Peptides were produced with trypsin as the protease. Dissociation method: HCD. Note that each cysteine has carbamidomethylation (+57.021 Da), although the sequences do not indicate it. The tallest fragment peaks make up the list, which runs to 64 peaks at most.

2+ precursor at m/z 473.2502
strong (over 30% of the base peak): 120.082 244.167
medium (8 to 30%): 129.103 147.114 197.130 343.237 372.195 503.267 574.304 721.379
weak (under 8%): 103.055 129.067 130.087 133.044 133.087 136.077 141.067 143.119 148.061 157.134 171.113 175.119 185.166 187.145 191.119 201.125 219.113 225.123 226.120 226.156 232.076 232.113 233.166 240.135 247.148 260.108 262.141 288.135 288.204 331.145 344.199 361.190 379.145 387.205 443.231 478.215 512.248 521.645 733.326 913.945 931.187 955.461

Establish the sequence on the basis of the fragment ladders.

Precursor at m/z 473.2502 and 2+, hence neutral mass 944.486 Da.

y series, read from the C-terminus, beginning at water plus a proton (19.018):
y1 147.114: +128.096 = K
y2 244.167: +97.053 = P
y3 343.237: +99.070 = V
y4 503.267: +160.030 = C(+57.02)
y5 574.304: +71.037 = A
y6 721.379: +147.075 = F
From the last y ion up to MH+: 224.11 = a stretch that the mass alone does not identify

In the b series, reading runs from the N-terminus and begins at a proton (1.007):
b? 225.123: +224.116 = a stretch that the mass alone does not identify
b? 372.195: +147.072 = F
b? 443.231: +71.036 = A

Putting the steps together: (224.116 Da)FACVPK. This is not a full sequence.

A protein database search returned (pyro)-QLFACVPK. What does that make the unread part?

Gap 224.116 -> (pyro)-QL (224.116)
The peptide's calculated mass is 944.479 Da.

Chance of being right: 0.99
Assignments:
- F immonium, 120.082
- y1-H2O, 129.103
- y1-NH3, 130.087
- C(cam) immonium, 133.044
- y1, 147.114
- int. FA-CO, 191.119
- a2, 197.130
- int. FA, 219.113
- b2, 225.123
- y2-H2O, 226.156
- int. AC, 232.076
- int. CV-CO, 232.113
- y2, 244.167
- int. CV, 260.108
- int. ACV, 331.145
- y3, 343.237
- a3, 344.199
- y6 2+, 361.190
- b3, 372.195
- int. FAC, 379.145
- b4, 443.231
- int. FACV, 478.215
- y4, 503.267
- y5, 574.304
- y6, 721.379